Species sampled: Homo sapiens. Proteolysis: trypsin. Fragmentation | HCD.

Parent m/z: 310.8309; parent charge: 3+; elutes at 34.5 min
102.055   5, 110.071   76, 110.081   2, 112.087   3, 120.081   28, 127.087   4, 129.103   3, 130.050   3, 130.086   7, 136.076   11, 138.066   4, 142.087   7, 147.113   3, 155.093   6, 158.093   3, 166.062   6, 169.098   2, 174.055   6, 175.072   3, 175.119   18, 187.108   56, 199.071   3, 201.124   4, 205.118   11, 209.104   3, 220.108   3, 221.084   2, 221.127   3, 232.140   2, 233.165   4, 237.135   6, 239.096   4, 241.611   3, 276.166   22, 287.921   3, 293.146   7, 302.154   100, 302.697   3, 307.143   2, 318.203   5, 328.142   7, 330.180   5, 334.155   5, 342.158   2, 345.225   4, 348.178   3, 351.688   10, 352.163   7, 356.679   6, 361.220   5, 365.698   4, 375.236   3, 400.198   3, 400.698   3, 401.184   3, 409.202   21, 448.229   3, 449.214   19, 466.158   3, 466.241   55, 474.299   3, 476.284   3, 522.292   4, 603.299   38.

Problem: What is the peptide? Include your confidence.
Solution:
* IDVHW[+3.9949]TR (prob. 0.90)

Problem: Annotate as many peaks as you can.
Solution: 175.119 (y1), 276.166 (y2), 466.241 (y3), 603.299 (y4), 302.154 (y4 2+), 351.688 (y5 2+), 409.202 (y6 2+), 158.093 (y1-NH3), 448.229 (y3-H2O), 449.214 (y3-NH3), 293.146 (y4-H2O 2+), 400.198 (y6-H2O 2+), 201.124 (a2), 237.135 (internal VH), 328.142 (internal HW[+3.9949]), 352.163 (internal DVH), 110.071 (imm H), 112.087 (imm R-NH3)

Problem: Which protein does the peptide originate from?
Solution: Zinc-alpha-2-glycoprotein (AZGP1, P25311), residues 235 to 241.

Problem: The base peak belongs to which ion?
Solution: Peak at m/z 302.154, assigned y4 2+: the last 4 residues (HWTR), charge 2+.

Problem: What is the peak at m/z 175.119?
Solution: The peak at m/z 175.119 is the ion y1, which here means the last residue (R), charge 1+.